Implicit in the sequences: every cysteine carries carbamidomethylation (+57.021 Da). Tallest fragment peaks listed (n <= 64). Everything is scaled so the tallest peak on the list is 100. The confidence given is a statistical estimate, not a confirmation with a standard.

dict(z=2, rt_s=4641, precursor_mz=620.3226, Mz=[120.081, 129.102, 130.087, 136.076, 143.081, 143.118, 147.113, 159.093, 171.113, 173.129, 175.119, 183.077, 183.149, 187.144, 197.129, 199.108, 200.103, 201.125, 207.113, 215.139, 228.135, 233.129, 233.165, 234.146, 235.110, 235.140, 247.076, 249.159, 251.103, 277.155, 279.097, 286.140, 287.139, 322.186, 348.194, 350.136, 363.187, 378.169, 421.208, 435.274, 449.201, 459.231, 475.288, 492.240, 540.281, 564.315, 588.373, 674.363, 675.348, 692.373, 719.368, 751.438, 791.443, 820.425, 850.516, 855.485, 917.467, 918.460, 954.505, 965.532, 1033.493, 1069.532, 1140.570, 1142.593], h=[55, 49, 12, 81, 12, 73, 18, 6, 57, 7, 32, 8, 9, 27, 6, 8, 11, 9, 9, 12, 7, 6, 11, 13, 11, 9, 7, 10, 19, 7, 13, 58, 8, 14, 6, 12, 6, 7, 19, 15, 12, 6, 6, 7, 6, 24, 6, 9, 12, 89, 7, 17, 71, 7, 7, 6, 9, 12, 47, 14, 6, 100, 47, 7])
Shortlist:
* VADYVQELFR (0.99)
Mods: none
Error: +0.9 ppm
Matched intensity: 69%
Protein match: Zgc:152830 (zgc:152830, A0A8C4IL49)
Species: Dicentrarchus labrax
Fragment matches: [(175.12, "y1 +R"), (322.19, "y2 +F"), (435.27, "y3 +L"), (564.32, "y4 +E"), (692.37, "y5 +Q"), (791.44, "y6 +V"), (954.51, "y7 +Y"), (1069.53, "y8 +D"), (1140.57, "y9 +A"), (171.11, "b2 +VA"), (286.14, "b3 +D"), (449.20, "b4 +Y"), (918.46, "b8"), (674.36, "y5-H2O"), (675.35, "y5-NH3"), (143.12, "a2"), (421.21, "a4"), (228.14, "internal VQ"), (251.10, "internal DY-CO"), (279.10, "internal DY"), (350.14, "internal ADY"), (378.17, "internal DYV"), (120.08, "imm(F)"), (136.08, "imm(Y)")]

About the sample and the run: Biological source: Dicentrarchus labrax. Protease: trypsin. Run on Orbitrap Exploris 480.